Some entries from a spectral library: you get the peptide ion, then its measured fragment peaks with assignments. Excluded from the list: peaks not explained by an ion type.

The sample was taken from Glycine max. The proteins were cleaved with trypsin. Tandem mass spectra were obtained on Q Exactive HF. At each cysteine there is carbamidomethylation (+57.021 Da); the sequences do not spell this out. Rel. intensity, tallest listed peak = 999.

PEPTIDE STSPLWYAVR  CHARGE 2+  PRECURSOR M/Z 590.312
86.10 551 = Imm-L/I
112.09 26 = Imm-R-17
136.08 95 = Imm-Y
157.10 166 = internal SP-28
158.09 58 = y1-17
159.09 173 = Imm-W
161.09 224 = a2
171.08 729 = b2-18
175.12 281 = y1
183.15 486 = internal PL-28
185.09 180 = internal SP
189.09 117 = b2
211.14 237 = internal PL
258.11 260 = b3-18
274.19 56 = y2
280.17 252 = internal SPL-18
286.14 56 = internal TSP
298.18 123 = internal SPL
345.22 161 = y3
397.22 61 = internal PLW
452.76 152 = y7^2+
508.29 547 = y4
694.37 999 = y5
807.45 396 = y6
887.48 47 = y7-17
904.50 608 = y7
991.54 273 = y8
Confidence: near certain, 99%

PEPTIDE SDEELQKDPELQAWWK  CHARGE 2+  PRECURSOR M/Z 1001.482
147.11 196 = y1
159.09 918 = Imm-W
175.07 84 = a2
203.07 358 = b2
227.10 111 = internal PE
241.08 119 = internal EE-18
242.15 208 = internal LQ
245.08 97 = internal DE
257.16 107 = internal QK
258.12 84 = internal AW
259.09 333 = internal EE
316.17 141 = y2-17
332.11 502 = b3
333.19 881 = y2
340.19 107 = internal PEL
345.17 86 = internal WW-28
373.16 121 = internal WW
374.12 136 = internal DEE
433.16 105 = a4
443.14 198 = b4-18
455.21 83 = internal DPEL
461.15 999 = b4
468.24 160 = internal PELQ
485.28 95 = internal LQKD
519.27 414 = y3
539.28 174 = internal PELQA
546.24 152 = a5
556.22 110 = b5-18
574.24 353 = b5
590.31 379 = y4
702.29 163 = b6
718.37 186 = y5
725.36 165 = internal PELQAW
831.45 132 = y6
945.42 529 = b8
1057.55 908 = y8
1171.51 103 = b10
1172.57 432 = y9
1284.60 127 = b11
1300.67 302 = y10
1411.70 110 = y11-17
1428.74 144 = y11
Confidence: near certain, 99%